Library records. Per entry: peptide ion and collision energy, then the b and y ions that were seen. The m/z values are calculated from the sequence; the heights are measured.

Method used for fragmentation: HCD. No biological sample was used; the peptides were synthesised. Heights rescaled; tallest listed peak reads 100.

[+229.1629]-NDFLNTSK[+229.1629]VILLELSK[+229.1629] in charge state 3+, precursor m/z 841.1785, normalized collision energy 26
376.28/23 [y1+]
459.24/25 [b2+]
463.31/43 [y2+]
576.39/31 [y3+]
689.89/26 [b8++]
705.43/43 [y4+]
739.42/33 [b9++]
795.97/73 [b10++]
818.52/42 [y5+]
852.51/97 [b11++]
902.07/16 [y12++]
909.05/100 [b12++]
931.60/40 [y6+]
973.57/74 [b13++]
1030.11/95 [b14++]
1032.15/67 [y14++]
1044.69/19 [y7+]
1073.63/60 [b15++]

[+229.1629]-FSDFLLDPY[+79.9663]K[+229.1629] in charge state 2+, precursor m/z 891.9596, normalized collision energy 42
376.28/45 [y1+]
377.24/24 [b1+]
464.27/11 [b2+]
579.30/100 [b3+]
619.31/7 [y2+]
716.36/80 [y3+]
726.37/36 [b4+]
831.39/5 [y4+]
839.45/21 [b5+]
944.47/2 [y5+]
952.53/7 [b6+]
1067.56/22 [b7+]

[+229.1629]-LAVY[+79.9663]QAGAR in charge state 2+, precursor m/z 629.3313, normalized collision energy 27
175.12/46 [y1+]
246.16/16 [y2+]
303.18/26 [y3+]
343.25/100 [b1+]
374.21/10 [y4+]
414.29/40 [b2+]
502.27/4 [y5+]
513.36/19 [b3+]
745.30/10 [y6+]
756.39/6 [b4+]
844.37/17 [y7+]
884.45/8 [b5+]
915.41/51 [y8+]
955.49/16 [b6+]
1012.51/12 [b7+]
1083.54/20 [b8+]

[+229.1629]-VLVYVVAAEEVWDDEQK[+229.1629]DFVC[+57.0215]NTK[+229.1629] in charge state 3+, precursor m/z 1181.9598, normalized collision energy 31
329.24/74 [b1+]
376.28/29 [y1+]
442.32/74 [b2+]
477.32/12 [y2+]
541.39/100 [b3+]
591.37/16 [y3+]
704.45/65 [b4+]
735.41/8 [y8++]
751.40/33 [y4+]
799.44/22 [y9++]
803.52/72 [b5+]
850.47/7 [y5+]
863.96/38 [y10++]
902.59/62 [b6+]
921.48/53 [y11++]
973.63/38 [b7+]
997.53/42 [y6+]
1044.67/23 [b8+]
1072.03/17 [y13++]
1112.56/16 [y7+]
1121.56/13 [y14++]
1186.09/14 [y15++]
1216.66/11 [b17++]
1274.17/15 [b18++]
1286.13/13 [y17++]
1302.75/20 [b10+]
1321.64/21 [y18++]
1371.18/12 [y19++]
1401.82/15 [b11+]

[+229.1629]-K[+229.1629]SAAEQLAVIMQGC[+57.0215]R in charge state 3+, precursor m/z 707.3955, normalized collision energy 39
175.12/32 [y1+]
294.22/3 [b1++]
326.14/2 [y5++]
337.73/8 [b2++]
373.25/19 [b3++]
392.17/7 [y3+]
408.77/16 [b4++]
473.29/51 [b5++]
520.23/9 [y4+]
537.32/100 [b6++]
587.43/4 [b1+]
593.86/51 [b7++]
629.38/61 [b8++]
651.27/21 [y5+]
678.92/17 [b9++]
745.50/2 [b3+]
764.35/25 [y6+]
816.53/4 [b4+]
863.42/19 [y7+]
934.46/30 [y8+]
945.58/7 [b5+]
973.53/4 [b14++]
1047.54/10 [y9+]
1073.64/5 [b6+]
1175.60/4 [y10+]

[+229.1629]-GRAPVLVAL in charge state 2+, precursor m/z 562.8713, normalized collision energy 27
132.10/5 [y1+]
203.14/15 [y2+]
302.21/2 [y3+]
355.73/4 [b5++]
412.27/23 [b6++]
443.29/1 [b2+]
461.81/77 [b7++]
497.32/100 [b8++]
514.33/2 [b3+]
611.41/2 [y6+]
710.45/3 [b5+]
823.54/7 [b6+]
922.60/12 [b7+]
993.64/2 [b8+]

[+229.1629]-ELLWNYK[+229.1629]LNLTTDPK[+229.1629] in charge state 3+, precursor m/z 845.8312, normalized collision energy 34
345.21/1 [y4++]
359.21/10 [b1+]
376.28/5 [y1+]
472.30/8 [b2+]
473.33/100 [y2+]
585.38/9 [b3+]
588.36/2 [y3+]
689.40/4 [y4+]
703.42/10 [b7++]
744.46/2 [y9++]
759.96/7 [b8++]
771.46/3 [b4+]
790.45/4 [y5+]
816.98/9 [b9++]
826.00/2 [y10++]
873.52/5 [b10++]
883.02/2 [y11++]
885.50/2 [b5+]
903.53/2 [y6+]
924.05/3 [b11++]
976.06/2 [y12++]
1017.58/2 [y7+]
1032.08/27 [b13++]
1032.60/24 [y13++]
1048.57/1 [b6+]
1130.66/1 [y8+]

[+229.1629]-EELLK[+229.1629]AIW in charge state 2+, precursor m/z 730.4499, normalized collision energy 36
205.10/3 [y1+]
318.18/2 [y2+]
359.21/15 [b1+]
488.26/28 [b2+]
536.34/58 [b5++]
571.86/100 [b6++]
601.34/30 [b3+]
628.40/77 [b7++]
714.42/29 [b4+]
746.48/18 [y4+]
859.56/11 [y5+]
972.64/11 [y6+]
1071.68/6 [b5+]
1101.69/22 [y7+]
1142.72/3 [b6+]